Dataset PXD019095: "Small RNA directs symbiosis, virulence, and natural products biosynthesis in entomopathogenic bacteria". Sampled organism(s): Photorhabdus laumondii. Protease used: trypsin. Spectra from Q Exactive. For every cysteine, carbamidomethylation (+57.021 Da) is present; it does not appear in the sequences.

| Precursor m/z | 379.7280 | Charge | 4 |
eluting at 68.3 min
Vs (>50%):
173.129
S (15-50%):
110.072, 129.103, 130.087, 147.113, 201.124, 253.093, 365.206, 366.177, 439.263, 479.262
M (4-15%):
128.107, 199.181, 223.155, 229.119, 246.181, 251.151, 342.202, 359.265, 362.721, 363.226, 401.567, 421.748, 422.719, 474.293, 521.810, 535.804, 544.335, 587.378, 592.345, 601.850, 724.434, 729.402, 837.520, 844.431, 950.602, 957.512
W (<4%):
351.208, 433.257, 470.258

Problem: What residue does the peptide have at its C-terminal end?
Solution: Lysine (K).

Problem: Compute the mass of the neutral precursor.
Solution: The expression (m/z − 1.00728) × 4 evaluates to 1514.883 Da.

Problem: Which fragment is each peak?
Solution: 173.129 -> a2 | 479.262 -> int(LLDH) | 147.113 -> y1 | 110.072 -> Imm-H | 129.103 -> y1-H2O | 130.087 -> y1-NH3 | 439.263 -> y11 3+ | 366.177 -> int(LDH) | 201.124 -> b2 | 253.093 -> int(DH) | 601.850 -> y10 2+ | 363.226 -> y9 3+ | 837.520 -> y7 | 474.293 -> y4 | 544.335 -> y9 2+ | 587.378 -> y5 | 246.181 -> y2 | 229.119 -> int(LD) | 724.434 -> y6 | 401.567 -> y10 3+ | 251.151 -> int(HI) | 950.602 -> y8 | 362.721 -> y6 2+ | 342.202 -> int(LLD) | 359.265 -> y3 | 521.810 -> b9 2+ | 223.155 -> int(HI-CO)

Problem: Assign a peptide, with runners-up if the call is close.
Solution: SLLDHILHLDIVK
Confidence in the match: 99%

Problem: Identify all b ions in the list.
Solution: b2 and b9.

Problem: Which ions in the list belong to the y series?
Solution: y1, y2, y3, y4, y5, y6, y7, y8, y9, y10 and y11.

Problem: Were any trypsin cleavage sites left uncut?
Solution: Missed sites: 0.

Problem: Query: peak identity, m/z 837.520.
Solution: m/z 837.520, ion y7, the last 7 residues (LHLDIVK), charge 1+.